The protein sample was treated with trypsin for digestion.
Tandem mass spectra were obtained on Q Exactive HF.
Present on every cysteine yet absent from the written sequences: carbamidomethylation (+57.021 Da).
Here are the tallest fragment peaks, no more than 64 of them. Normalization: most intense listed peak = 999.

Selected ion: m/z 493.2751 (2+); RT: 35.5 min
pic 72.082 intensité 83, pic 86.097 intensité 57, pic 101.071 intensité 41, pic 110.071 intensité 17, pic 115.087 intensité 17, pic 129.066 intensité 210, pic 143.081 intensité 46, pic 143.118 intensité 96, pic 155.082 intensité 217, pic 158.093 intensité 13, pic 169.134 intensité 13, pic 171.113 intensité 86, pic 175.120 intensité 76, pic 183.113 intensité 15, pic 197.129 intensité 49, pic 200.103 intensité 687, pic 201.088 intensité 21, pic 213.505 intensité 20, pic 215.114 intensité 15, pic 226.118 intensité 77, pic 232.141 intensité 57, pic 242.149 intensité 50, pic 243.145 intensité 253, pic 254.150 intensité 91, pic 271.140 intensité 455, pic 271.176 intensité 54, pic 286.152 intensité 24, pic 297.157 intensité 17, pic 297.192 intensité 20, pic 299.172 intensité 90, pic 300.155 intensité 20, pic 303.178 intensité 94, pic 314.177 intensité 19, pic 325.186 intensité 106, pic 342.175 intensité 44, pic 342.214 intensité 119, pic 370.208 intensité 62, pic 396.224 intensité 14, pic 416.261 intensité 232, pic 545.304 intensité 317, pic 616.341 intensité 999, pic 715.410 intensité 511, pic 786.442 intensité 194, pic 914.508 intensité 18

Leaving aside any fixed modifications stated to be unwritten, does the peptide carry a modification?
No reportable modification.

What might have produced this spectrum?
AGAAVAEIAGR
Est. probability: 99%
Not ruled out: none in contention

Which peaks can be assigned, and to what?
imm V	72.08
imm L/I	86.10
a2	101.07
int AA-28	115.09
b2	129.07
int AA	143.08
int AV-28	143.12
y1-17	158.09
int AV	171.11
y1	175.12
b3	200.10
int AE	201.09
y2-17	215.11
y2	232.14
int AAV	242.15
a4	243.15
b4	271.14
y3-17	286.15
int GAAV	299.17
int VAE	300.16
y3	303.18
a5	342.21
b5	370.21
y4	416.26
y5	545.30
y6	616.34
y7	715.41
y8	786.44
y10	914.51